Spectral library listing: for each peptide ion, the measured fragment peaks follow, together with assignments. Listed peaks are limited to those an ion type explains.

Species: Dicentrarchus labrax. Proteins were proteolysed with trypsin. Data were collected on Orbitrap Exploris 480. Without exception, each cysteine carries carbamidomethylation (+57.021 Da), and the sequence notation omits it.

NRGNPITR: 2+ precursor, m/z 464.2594
175.119 987 y1
254.126 214 b2-17
259.141 252 y2-17
442.213 444 b4
455.257 203 prec-18^2
455.748 999 prec-17^2
486.304 346 y4
652.355 211 b6
657.370 596 y6
P(correct): 95%

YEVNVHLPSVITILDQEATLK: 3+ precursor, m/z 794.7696
129.102 394 y1-18
130.086 234 y1-17
136.076 999 immonium Y
147.113 391 y1
159.113 368 int. SV-28
185.092 154 int. PS
187.109 158 int. SV
187.144 418 int. IT-28
197.128 163 int. IT-18
199.180 170 int. IL-28
215.139 308 int. IT
227.175 172 int. IL
260.198 165 y2
265.118 294 a2
293.114 370 b2
302.134 424 int. EAT
361.246 195 y3
432.281 154 y4
667.858 235 b12-18^2
689.386 220 y6
742.353 221 b6
804.410 843 y7
855.438 635 b7
917.494 997 y8
1030.576 314 y9
1039.526 183 b9
1120.576 191 b10-18
1131.627 507 y10
1138.588 416 b10
1334.718 207 b12-18
P(correct): 99%

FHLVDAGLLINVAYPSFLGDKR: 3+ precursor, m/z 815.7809
120.081 222 immonium F
136.076 416 immonium Y
175.119 130 y1
214.118 80 int. NV
228.134 163 int. IN
285.133 326 b2
303.214 374 y2
398.218 156 b3
460.254 224 y8^2
483.776 146 b9^2
540.320 107 b10^2
646.875 116 b12^2
740.379 145 b7
822.450 126 y7
853.456 432 b8
919.500 999 y8
966.542 524 b9
1079.632 143 b10
1082.563 400 y9
1153.602 469 y10
1252.669 113 y11
1363.778 75 b13
1366.711 187 y12
P(correct): 99%